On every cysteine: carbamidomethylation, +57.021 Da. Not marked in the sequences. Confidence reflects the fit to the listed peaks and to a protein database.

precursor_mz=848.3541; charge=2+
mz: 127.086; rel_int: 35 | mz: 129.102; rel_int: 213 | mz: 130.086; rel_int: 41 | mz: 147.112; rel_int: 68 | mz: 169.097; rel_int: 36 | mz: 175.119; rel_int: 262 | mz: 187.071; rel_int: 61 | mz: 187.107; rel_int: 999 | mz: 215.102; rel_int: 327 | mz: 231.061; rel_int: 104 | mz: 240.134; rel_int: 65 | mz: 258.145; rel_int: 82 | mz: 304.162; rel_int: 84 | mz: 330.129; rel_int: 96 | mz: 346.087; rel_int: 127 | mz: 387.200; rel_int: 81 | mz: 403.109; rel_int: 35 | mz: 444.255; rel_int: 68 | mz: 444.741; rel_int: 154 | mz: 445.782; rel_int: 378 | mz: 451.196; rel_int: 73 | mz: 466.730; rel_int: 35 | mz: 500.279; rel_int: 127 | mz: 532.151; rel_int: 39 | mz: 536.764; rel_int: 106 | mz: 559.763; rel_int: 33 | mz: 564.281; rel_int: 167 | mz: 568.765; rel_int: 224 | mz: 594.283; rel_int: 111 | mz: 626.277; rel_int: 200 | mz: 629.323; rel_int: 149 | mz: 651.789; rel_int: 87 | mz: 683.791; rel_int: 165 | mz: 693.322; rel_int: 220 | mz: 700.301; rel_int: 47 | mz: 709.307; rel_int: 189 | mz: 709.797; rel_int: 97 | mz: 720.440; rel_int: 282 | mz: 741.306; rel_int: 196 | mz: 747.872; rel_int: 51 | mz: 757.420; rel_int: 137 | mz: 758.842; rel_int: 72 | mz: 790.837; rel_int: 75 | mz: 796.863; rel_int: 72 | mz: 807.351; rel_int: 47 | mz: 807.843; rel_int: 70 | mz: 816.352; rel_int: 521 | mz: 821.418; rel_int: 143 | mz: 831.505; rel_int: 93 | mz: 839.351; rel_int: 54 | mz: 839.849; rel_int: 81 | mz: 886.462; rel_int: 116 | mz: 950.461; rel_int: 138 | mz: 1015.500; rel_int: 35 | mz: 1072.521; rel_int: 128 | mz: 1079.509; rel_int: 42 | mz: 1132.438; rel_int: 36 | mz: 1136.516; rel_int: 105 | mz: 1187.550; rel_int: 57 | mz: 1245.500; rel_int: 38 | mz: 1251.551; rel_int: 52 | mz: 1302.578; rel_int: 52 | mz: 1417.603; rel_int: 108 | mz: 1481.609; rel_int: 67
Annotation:
y1: 175.119
y2: 304.162
y3: 451.196
y4: 564.281
y5: 693.322
y6: 821.418
y7: 950.461
y8: 1079.509
y9: 1136.516
y9^2: 568.765
y10: 1251.551
y10^2: 626.277
y11^2: 683.791
y12: 1481.609
y12^2: 741.306
y13^2: 790.837
b2: 215.102
b3: 330.129
b10: 1132.438
b11: 1245.500
y3-CH4SO: 387.200
y4-CH4SO: 500.279
y5-CH4SO: 629.323
y6-CH4SO: 757.420
y7-CH4SO: 886.462
y7-H2O^2: 466.730
y8-CH4SO: 1015.500
y9-CH4SO: 1072.521
y9-CH4SO^2: 536.764
y9-H2O^2: 559.763
y10-CH4SO: 1187.550
y10-CH4SO^2: 594.283
y11-CH4SO: 1302.578
y11-CH4SO^2: 651.789
y12-CH4SO: 1417.603
y12-CH4SO^2: 709.307
y13-CH4SO^2: 758.842
a2: 187.107
p-CH4SO^2: 816.352
p-H2O^2: 839.351
p-NH3^2: 839.849
internal-GE: 187.071
internal-DD: 231.061
internal-EK-H2O: 240.134
internal-EK: 258.145
internal-DDD: 346.087
internal-DDDG: 403.109
Candidate sequences:
#1 DVDDDGEEKELM[+15.9949]ER: 0.99
Mods: oxidation on M12
Molecular formula: C66H106N18O32S
Explained intensity: 78%
Organism: Homo sapiens
Precursor neutral mass: 1694.694 Da

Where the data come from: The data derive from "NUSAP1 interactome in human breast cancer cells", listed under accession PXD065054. Biological source: Homo sapiens. Anti-Flag magnetic bead IP from NETN lysate of MDA-MB-231 Flag-NUSAP1 cells (MG132 10 µM, 6 h); SDS-PAGE, in-gel trypsin digestion; nanoLC (EASY-nLC 1000) coupled to Q Exactive Plus; Proteome Discoverer. Sample details: strain: MDA-MB-231; material: cell lysate; genotype: stable Flag-NUSAP1 expression; health: triple-negative breast cancer; treatment: MG132; dose: 10 µM; time: 6 h; extract: anti-Flag immunoprecipitation. The peptides come from proteins digested with trypsin. Fragmentation method: HCD.